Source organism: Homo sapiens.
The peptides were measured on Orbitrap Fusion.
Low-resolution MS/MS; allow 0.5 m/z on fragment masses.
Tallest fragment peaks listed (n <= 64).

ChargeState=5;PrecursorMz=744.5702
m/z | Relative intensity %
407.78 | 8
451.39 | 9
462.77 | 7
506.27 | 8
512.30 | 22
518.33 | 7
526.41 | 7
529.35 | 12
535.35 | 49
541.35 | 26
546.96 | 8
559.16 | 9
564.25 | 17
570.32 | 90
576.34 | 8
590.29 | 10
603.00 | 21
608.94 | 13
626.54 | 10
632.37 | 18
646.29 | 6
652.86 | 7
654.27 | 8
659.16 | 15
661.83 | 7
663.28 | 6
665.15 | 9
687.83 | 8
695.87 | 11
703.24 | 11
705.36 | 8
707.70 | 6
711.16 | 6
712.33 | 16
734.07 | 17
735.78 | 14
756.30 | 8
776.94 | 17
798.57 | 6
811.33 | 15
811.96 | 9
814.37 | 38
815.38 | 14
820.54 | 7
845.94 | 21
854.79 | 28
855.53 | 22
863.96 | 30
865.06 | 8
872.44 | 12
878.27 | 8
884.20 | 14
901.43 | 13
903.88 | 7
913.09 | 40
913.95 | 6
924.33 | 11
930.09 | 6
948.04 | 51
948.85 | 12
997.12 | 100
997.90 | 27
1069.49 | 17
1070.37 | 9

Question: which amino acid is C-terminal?
R (arginine).

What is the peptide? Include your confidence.
- (+229.16)-K(+229.16)AS(+79.97)VVDPSTESSPAPQEGSEQPASPASPLSSR - fairly high, 85%
- (+229.16)-K(+229.16)ASVVDPS(+79.97)TESSPAPQEGSEQPASPASPLSSR - very low, 10%
The doubt is over which residue is modified.

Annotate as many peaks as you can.
- 559.16: y5
- 646.29: y6
- 814.37: y8
- 407.78: y8++
- 901.43: y9
- 451.39: y9++
- 1069.49: y11
- 535.35: y11++
- 913.09: y18++
- 997.12: y20++
- 462.77: b4++
- 512.30: b5++
- 661.83: b8++
- 776.94: b10++
- 820.54: b11++
- 541.35: y5-H2O
- 663.28: b9-H3PO4++
- 863.96: b12++ or b13-H3PO4++
- 815.38: y8 isotope
- 1070.37: y11 isotope